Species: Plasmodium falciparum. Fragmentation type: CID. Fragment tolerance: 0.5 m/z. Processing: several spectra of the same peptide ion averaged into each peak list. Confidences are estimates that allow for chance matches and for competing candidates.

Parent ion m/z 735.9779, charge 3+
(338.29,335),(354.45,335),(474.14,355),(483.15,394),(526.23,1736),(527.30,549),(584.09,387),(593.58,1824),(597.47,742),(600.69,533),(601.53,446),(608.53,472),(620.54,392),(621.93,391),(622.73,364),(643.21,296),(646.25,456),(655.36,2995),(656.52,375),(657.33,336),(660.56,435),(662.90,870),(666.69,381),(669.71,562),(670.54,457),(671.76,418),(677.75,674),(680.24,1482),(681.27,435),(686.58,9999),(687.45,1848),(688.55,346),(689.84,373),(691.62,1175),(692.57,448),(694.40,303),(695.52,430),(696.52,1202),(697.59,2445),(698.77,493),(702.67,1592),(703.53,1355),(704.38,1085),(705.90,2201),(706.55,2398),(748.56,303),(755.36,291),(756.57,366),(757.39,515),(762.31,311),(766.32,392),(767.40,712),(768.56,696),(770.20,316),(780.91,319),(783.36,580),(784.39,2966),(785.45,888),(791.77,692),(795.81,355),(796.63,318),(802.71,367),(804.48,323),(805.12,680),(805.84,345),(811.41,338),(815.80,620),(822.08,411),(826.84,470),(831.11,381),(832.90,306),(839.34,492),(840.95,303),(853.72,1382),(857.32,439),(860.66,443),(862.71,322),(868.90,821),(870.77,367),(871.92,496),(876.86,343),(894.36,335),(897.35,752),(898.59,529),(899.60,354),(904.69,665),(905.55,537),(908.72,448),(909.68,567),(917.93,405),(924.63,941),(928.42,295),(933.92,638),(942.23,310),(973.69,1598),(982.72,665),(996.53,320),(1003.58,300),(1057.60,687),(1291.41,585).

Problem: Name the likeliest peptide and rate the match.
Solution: {"ELEES(ph)QPQKC(cam)LEEGMYR": 0.99}

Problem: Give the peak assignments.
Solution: 655.36 (y_5 or b_10 2+), 784.39 (y_6), 705.90 (y_11 2+), 593.58 (y_9 2+), 526.23 (y_4), 973.69 (y_15-H2O 2+), 853.72 (y_13 2+), 785.45 (y_6 13C), 662.90 (b_11-H3PO4 2+), 868.90 (y_14-H3PO4 2+), 897.35 (y_7), 1057.60 (y_8), 527.30 (y_4 13C), 338.29 (y_2)